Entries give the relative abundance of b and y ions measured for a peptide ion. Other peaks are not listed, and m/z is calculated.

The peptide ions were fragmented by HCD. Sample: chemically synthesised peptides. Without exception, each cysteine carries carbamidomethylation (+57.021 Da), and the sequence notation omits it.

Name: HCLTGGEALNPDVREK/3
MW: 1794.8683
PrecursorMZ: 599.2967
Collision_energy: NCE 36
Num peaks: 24
147.113 3 y1
266.166 3 y4^2
298.097 23 b2
313.639 3 b6^2
372.206 37 y6^2
378.161 6 b7^2
411.181 10 b3
413.679 3 b8^2
429.227 5 y7^2
432.257 6 y3
512.229 10 b4
531.325 93 y4
569.250 7 b5
626.271 23 b6
646.352 21 y5
743.405 100 y6
755.314 76 b7
826.351 88 b8
857.448 43 y7
939.435 15 b9
970.532 11 y8
1041.569 3 y9
1053.478 4 b10
1385.702 1 y13

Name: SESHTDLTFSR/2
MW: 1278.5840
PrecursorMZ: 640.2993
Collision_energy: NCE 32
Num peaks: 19
175.119 12 y1
217.082 23 b2
262.151 7 y2
304.114 4 b3
409.219 9 y3
441.173 18 b4
488.746 49 y8^2
510.267 21 y4
532.262 49 y9^2
542.221 12 b5
596.783 5 y10^2
623.351 39 y5
657.247 11 b6
738.378 51 y6
770.332 5 b7
839.426 100 y7
871.379 4 b8
976.485 16 y8
1063.517 19 y9

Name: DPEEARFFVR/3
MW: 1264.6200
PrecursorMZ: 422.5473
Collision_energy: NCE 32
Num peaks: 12
175.119 17 y1
213.087 6 b2
274.187 6 y2
342.130 2 b3
362.716 4 y5^2
398.235 40 y6^2
421.256 8 y3
462.756 39 y7^2
527.277 100 y8^2
546.261 2 b9^2
568.324 11 y4
575.804 16 y9^2

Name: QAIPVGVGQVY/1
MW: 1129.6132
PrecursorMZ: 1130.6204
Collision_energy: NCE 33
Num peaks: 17
200.103 14 b2
281.150 8 y2
313.187 38 b3
409.208 3 y3
410.240 19 b4
466.230 4 y4
509.308 5 b5
565.298 3 y5
566.330 5 b6
622.320 14 y6
665.398 11 b7
721.388 3 y7
722.420 5 b8
818.441 100 y8
850.478 5 b9
931.525 11 y9
949.547 4 b10

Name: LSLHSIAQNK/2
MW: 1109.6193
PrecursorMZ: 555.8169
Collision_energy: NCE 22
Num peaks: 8
399.217 100 y7^2
451.266 67 b4
455.759 100 y8^2
460.251 33 y4
499.275 67 y9^2
538.298 67 b5
660.367 100 y6
797.426 33 y7

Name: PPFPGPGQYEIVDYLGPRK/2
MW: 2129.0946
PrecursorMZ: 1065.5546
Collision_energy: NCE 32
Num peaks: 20
195.113 13 b2
342.181 34 b3
457.288 13 y4
733.436 74 y6
817.930 21 y14^2
846.441 11 y15^2
848.462 6 y7
894.968 100 y16^2
941.452 6 b9
947.531 11 y8
968.502 23 y17^2
1017.028 9 y18^2
1060.615 10 y9
1189.658 14 y10
1352.721 25 y11
1397.674 17 b13
1634.854 15 y14
1691.875 12 y15
1788.928 30 y16
1935.996 10 y17

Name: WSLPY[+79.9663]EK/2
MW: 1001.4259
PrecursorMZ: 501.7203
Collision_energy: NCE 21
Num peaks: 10
147.113 3 y1
274.119 28 b2
308.623 10 y4^2
365.165 8 y5^2
387.203 7 b3
519.185 2 y3
616.238 100 y4
729.322 49 y5
816.354 30 y6
856.328 2 b6

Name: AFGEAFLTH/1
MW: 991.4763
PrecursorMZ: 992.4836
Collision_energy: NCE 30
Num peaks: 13
156.077 74 y1
219.113 18 b2
257.124 100 y2
276.134 11 b3
370.208 53 y3
405.177 52 b4
476.214 43 b5
517.277 41 y4
588.314 23 y5
623.282 34 b6
736.366 16 b7
774.378 28 y7
837.414 12 b8

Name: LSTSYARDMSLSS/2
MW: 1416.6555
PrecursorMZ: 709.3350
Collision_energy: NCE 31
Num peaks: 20
106.050 16 y1
193.082 100 y2
201.123 56 b2
306.166 4 y3
389.203 4 b4
393.198 3 y4
513.240 4 b9^2
556.756 12 b10^2
656.814 3 b12^2
779.405 6 b7
795.367 14 y7
866.404 40 y8
1025.472 31 b9
1029.467 33 y9
1112.504 78 b10
1116.499 45 y10
1217.547 39 y11
1225.588 53 b11
1304.579 26 y12
1312.620 4 b12

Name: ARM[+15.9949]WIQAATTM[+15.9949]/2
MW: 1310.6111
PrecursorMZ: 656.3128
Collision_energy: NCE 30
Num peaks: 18
166.053 98 y1
228.146 2 b2
267.101 100 y2
368.149 32 y3
375.181 3 b3
401.705 6 b6^2
437.224 14 b7^2
439.186 8 y4
472.742 7 b8^2
510.223 7 y5
523.266 6 b9^2
561.260 8 b4
674.344 30 b5
802.403 28 b6
873.440 29 b7
944.477 51 b8
1045.525 32 b9
1146.572 14 b10

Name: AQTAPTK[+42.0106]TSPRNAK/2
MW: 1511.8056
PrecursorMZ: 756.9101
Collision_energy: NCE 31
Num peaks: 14
200.103 28 b2
301.151 19 b3
372.188 3 b4
571.320 64 y10^2
585.347 10 y5
606.838 18 y11^2
657.362 12 y12^2
672.379 9 y6
773.426 14 y7
943.532 6 y8
1044.580 7 y9
1141.632 100 y10
1212.670 16 y11
1313.717 20 y12

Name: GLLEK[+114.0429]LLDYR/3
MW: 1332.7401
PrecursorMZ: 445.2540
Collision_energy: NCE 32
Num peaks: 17
171.113 14 b2
175.119 8 y1
283.650 2 y4^2
284.197 6 b3
338.182 100 y2
340.192 1 y5^2
413.239 3 b4
453.209 47 y3
461.261 7 y6^2
525.783 4 y7^2
566.293 43 y4
582.325 4 y8^2
655.377 5 b5
679.377 34 y5
768.461 5 b6
921.515 13 y6
1050.558 4 y7

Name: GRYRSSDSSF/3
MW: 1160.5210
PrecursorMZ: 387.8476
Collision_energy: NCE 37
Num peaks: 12
166.086 46 y1
189.100 1 b3^2
214.130 4 b2
253.118 3 y2
267.151 8 b4^2
310.667 3 b5^2
354.183 5 b6^2
377.193 1 b3
411.696 100 b7^2
455.212 9 b8^2
498.728 3 b9^2
707.358 2 b6

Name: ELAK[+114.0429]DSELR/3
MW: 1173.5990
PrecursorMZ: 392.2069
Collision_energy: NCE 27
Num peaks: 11
175.119 19 y1
243.134 7 b2
252.642 4 y4^2
288.203 73 y2
417.246 43 y3
431.225 19 y6^2
466.743 18 y7^2
504.278 64 y4
523.285 3 y8^2
619.305 100 y5
861.442 2 y6